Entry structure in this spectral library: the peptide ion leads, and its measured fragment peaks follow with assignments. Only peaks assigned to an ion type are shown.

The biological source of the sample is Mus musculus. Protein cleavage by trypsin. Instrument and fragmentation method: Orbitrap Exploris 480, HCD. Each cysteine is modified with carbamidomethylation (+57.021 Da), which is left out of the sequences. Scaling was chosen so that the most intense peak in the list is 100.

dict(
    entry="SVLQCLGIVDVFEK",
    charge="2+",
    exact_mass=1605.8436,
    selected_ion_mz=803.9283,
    data=[(120.0809, 6, "immonium F"), (129.1022, 8, "y(1)-H2O"), (130.0862, 6, "y(1)-NH3"), (133.0430, 5, "immonium C(cam)"), (147.1124, 17, "y(1)"), (159.1126, 74, "a(2)"), (187.1074, 81, "b(2)"), (242.1495, 58, "internal LQ"), (246.1272, 9, "internal CL-CO"), (258.1443, 12, "y(2)-H2O"), (274.1224, 7, "internal CL"), (276.1551, 15, "y(2)"), (277.1188, 4, "internal FE"), (282.1821, 6, "b(3)-H2O"), (289.0959, 12, "internal QC"), (300.1917, 27, "b(3)"), (314.1709, 6, "internal VDV"), (331.1435, 14, "internal CLG"), (385.2087, 13, "internal GIVD"), (402.1798, 23, "internal LQC"), (416.2318, 6, "y(7)-H2O(2+)"), (423.2235, 54, "y(3)"), (428.2499, 10, "b(4)"), (444.2275, 9, "internal CLGI"), (459.2004, 5, "internal QCLG"), (522.2913, 39, "y(4)"), (588.2832, 7, "b(5)"), (637.3186, 41, "y(5)"), (645.3271, 20, "y(11)-H2O(2+)"), (654.3315, 6, "y(11)(2+)"), (736.3871, 47, "y(6)"), (849.4711, 17, "y(7)"), (906.4923, 100, "y(8)"), (1019.5752, 45, "y(9)"), (1162.5853, 7, "y(10)-NH3"), (1179.6069, 73, "y(10)"), (1290.6327, 22, "y(11)-NH3"), (1307.6593, 13, "y(11)"), (1420.7504, 9, "y(12)")]
)
Confidence in the match: almost certain

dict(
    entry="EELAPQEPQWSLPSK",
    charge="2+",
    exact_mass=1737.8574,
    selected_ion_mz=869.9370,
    data=[(129.1021, 67, "y(1)-H2O"), (130.0861, 27, "y(1)-NH3"), (147.1128, 51, "y(1)"), (231.0970, 23, "a(2)"), (234.1451, 80, "y(2)"), (241.0812, 24, "b(2)-H2O"), (259.0919, 100, "b(2)"), (331.1974, 77, "y(3)"), (354.1659, 45, "b(3)-H2O"), (355.1636, 59, "internal PQE"), (372.1766, 51, "b(3)"), (412.1979, 17, "internal PQW"), (648.8350, 31, "y(11)(2+)"), (649.3345, 33, "y(11)(2+) isotope"), (942.5046, 74, "y(8)"), (1071.5438, 20, "y(9)"), (1296.6571, 78, "y(11)")]
)
Confidence in the match: almost certain

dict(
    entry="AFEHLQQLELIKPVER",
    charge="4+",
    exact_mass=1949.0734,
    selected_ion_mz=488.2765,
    data=[(110.0711, 31, "immonium H"), (120.0806, 86, "immonium F"), (158.0921, 16, "y(1)-NH3"), (175.1189, 23, "y(1)"), (191.1176, 36, "a(2)"), (197.1284, 8, "internal PV"), (215.1387, 10, "internal LE-CO"), (219.1119, 8, "b(2)"), (243.1331, 14, "internal LE"), (249.0977, 16, "internal EH-H2O"), (250.6450, 9, "y(4)(2+)"), (251.1498, 7, "internal HL"), (267.1090, 16, "internal EH"), (314.6906, 8, "y(5)(2+)"), (380.1930, 6, "internal EHL"), (414.1739, 8, "internal FEH"), (427.7771, 6, "y(7)(2+)"), (492.3025, 8, "y(8)(2+)"), (500.2820, 100, "y(4)"), (534.9819, 12, "y(13)(3+)"), (548.8348, 6, "y(9)(2+)"), (598.2947, 6, "b(5)"), (604.3591, 7, "y(10)-NH3(2+)"), (628.3777, 43, "y(5)"), (668.3890, 8, "y(11)-NH3(2+)"), (726.3574, 7, "b(6)"), (733.4465, 8, "y(12)(2+)"), (741.4601, 25, "y(6)"), (983.5919, 11, "y(8)")]
)
Confidence in the match: almost certain

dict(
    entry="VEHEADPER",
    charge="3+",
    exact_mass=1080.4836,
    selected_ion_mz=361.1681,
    data=[(110.0712, 46, "immonium H"), (112.0871, 5, "immonium R-NH3"), (158.0927, 5, "y(1)-NH3"), (175.1189, 59, "y(1)"), (201.1099, 26, "y(3)(2+)"), (286.1513, 24, "y(2)-H2O"), (294.1483, 7, "y(5)(2+)"), (304.1601, 22, "y(2)"), (348.1678, 5, "b(3)-H2O"), (366.1800, 14, "b(3)"), (378.1437, 10, "internal EHE-H2O"), (384.1889, 7, "y(3)-NH3"), (396.1519, 11, "internal EHE"), (401.2142, 100, "y(3)"), (427.1926, 9, "y(7)(2+)"), (453.1733, 11, "internal HEAD"), (495.2170, 7, "b(4)"), (516.2413, 7, "y(4)"), (587.2806, 10, "y(5)"), (716.3245, 17, "y(6)")]
)
Confidence in the match: almost certain